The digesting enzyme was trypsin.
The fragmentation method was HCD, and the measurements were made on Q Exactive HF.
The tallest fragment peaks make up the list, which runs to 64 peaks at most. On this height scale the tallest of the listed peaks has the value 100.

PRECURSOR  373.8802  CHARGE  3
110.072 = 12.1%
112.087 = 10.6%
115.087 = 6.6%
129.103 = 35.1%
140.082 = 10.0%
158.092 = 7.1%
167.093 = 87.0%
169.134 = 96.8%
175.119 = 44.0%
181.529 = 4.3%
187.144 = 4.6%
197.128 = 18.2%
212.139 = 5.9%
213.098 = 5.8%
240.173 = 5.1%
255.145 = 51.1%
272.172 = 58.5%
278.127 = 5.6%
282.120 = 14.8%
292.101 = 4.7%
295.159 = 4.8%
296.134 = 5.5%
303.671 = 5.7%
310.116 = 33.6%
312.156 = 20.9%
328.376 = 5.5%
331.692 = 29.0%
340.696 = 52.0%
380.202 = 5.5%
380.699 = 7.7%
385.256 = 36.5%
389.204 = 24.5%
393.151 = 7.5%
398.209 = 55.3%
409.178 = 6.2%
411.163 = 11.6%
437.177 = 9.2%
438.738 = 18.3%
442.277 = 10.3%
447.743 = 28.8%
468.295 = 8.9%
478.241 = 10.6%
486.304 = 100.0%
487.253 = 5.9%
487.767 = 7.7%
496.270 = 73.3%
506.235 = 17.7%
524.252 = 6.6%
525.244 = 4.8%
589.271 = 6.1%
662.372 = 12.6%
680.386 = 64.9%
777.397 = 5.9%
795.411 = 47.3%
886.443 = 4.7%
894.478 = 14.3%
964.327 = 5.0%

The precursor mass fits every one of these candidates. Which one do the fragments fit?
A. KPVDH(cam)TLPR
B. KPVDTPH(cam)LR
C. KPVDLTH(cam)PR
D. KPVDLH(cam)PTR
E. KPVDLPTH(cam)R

A; KPVDH(cam)TLPR.

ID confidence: 0.90
Peak assignments:
ion	m/z
imm. H	110.072
imm. R-17	112.087
y1-17	158.092
PV-28 internal	169.134
y1	175.119
PV internal	197.128
y2-17	255.145
y2	272.172
H(cam)T-18 internal	278.127
DH(cam)-28 internal	282.120
H(cam)T internal	296.134
DH(cam) internal	310.116
PVD internal	312.156
y5-18^2+	331.692
y5^2+	340.696
y3	385.256
y6-18^2+	389.204
DH(cam)T-18 internal	393.151
y6^2+	398.209
DH(cam)T internal	411.163
y7-18^2+	438.738
y7^2+	447.743
y4-18	468.295
y4	486.304
y8^2+	496.270
PVDH(cam) internal	506.235
y5-18	662.372
y5	680.386
y6-18	777.397
y6	795.411
y7	894.478